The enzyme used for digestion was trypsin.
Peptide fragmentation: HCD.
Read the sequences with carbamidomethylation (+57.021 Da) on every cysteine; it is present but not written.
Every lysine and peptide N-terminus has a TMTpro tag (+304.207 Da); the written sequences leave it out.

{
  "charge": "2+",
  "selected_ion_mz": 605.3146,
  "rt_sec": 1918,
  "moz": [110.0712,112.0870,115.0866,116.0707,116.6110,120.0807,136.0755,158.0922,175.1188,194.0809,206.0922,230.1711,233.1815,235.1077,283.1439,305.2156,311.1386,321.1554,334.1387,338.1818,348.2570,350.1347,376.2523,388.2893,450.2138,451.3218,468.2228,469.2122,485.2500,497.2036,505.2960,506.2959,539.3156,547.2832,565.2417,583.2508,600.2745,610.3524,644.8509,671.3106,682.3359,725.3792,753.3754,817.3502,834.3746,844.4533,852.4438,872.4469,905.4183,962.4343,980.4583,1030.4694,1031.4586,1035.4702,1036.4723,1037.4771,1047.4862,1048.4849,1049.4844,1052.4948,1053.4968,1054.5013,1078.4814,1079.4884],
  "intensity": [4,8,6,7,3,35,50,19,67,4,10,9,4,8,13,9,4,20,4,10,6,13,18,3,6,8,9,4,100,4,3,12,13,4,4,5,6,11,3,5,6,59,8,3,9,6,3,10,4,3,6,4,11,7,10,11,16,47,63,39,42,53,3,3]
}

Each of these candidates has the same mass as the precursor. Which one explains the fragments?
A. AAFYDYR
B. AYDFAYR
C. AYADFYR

C.

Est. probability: 99%
Peak annotations:
- y3, 485.2500
- y1, 175.1188
- b4, 725.3792
- imm Y, 136.0755
- imm F, 120.0807
- y2-NH3, 321.1554
- y1-NH3, 158.0922
- b1, 376.2523
- internal-YAD, 350.1347
- internal-FY-CO, 283.1439
- b2, 539.3156
- b3, 610.3524
- b5, 872.4469
- y2, 338.1818
- whole tag, 305.2156
- y3-NH3, 468.2228
- y6, 834.3746
- imm R-NH3, 112.0870
- internal-YA, 235.1077
- a5, 844.4533
- a1, 348.2570
- y4, 600.2745
- y4-NH3, 583.2508
- y5, 671.3106
- internal-ADF, 334.1387
- internal-FY, 311.1386
- internal-YADF, 497.2036
- y6-NH3, 817.3502